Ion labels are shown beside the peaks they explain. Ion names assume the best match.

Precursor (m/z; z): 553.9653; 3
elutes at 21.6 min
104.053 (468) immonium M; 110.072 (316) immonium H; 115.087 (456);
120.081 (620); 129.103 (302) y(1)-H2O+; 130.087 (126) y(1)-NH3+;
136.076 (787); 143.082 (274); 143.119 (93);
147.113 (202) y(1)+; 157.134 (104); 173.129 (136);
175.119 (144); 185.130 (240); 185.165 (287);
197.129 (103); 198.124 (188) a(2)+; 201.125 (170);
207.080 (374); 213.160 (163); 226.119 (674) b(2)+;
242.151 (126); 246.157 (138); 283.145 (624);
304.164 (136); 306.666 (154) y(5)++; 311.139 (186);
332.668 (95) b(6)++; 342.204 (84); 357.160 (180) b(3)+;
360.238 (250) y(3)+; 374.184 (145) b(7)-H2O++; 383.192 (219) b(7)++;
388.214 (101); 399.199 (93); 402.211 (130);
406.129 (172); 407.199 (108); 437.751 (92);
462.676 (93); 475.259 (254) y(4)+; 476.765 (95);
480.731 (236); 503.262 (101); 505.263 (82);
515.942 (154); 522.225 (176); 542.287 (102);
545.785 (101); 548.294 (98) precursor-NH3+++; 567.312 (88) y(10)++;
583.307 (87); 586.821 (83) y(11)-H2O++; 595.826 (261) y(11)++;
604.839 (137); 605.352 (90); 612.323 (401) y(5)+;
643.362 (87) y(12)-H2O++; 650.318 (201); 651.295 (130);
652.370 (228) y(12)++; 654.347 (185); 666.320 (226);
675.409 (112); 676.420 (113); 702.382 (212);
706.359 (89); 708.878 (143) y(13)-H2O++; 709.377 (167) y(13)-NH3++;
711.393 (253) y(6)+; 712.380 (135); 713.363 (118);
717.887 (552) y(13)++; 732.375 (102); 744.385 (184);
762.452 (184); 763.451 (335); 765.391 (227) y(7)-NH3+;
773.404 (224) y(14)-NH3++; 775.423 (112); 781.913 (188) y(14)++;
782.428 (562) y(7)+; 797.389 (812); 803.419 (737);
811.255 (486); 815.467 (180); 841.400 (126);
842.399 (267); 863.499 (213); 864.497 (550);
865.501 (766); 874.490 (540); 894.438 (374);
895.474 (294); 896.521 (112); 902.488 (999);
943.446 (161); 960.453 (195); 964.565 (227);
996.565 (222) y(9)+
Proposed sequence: PQMIGHTLAVHDGRK
ID confidence: toss-up, 50%
Alternative assignments: PQMIGHTIAVHDGRK (toss-up, 50%)
I/L variants: identical fragment masses.
Neutral mass: 1658.874 Da

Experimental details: Sample from Desulfofundulus sp. TPOSR. Protein digestion was performed with trypsin. Fragmentation was carried out by HCD, with Orbitrap Exploris 480 as the instrument.